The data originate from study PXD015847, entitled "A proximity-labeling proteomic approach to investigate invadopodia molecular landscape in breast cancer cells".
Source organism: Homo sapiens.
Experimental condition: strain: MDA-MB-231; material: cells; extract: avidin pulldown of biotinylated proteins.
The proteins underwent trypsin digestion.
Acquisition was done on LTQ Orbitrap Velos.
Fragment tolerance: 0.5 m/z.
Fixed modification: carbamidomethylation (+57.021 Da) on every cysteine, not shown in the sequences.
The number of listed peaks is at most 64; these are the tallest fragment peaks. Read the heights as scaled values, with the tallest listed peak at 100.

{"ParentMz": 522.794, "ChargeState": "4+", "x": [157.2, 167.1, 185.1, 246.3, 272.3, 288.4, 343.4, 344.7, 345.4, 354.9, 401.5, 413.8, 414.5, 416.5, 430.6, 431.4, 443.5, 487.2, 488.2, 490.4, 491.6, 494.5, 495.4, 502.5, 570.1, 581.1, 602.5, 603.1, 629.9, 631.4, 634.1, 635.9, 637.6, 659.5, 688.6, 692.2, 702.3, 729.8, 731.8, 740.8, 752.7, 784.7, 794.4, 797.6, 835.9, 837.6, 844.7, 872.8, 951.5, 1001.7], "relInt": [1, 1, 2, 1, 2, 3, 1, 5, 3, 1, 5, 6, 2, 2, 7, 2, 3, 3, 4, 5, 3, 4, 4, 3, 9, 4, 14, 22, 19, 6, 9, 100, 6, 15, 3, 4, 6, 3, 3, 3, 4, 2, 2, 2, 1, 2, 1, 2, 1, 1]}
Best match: [Acetyl]-AAVGRPLDKHEGALETLLR
Match confidence: likely
Ion assignments: 288.4 -> y_2 | 401.5 -> y_3 | 502.5 -> y_4 | 631.4 -> y_5 | 872.8 -> y_8 | 1001.7 -> y_9 | 570.1 -> y_10++ | 634.1 -> y_11++ | 602.5 -> y_16+++ | 659.5 -> y_18+++ | 637.6 -> b_12++ | 729.8 -> b_14++ | 797.6 -> y_7-H2O | 629.9 -> y_17-H2O+++ or y_17-NH3+++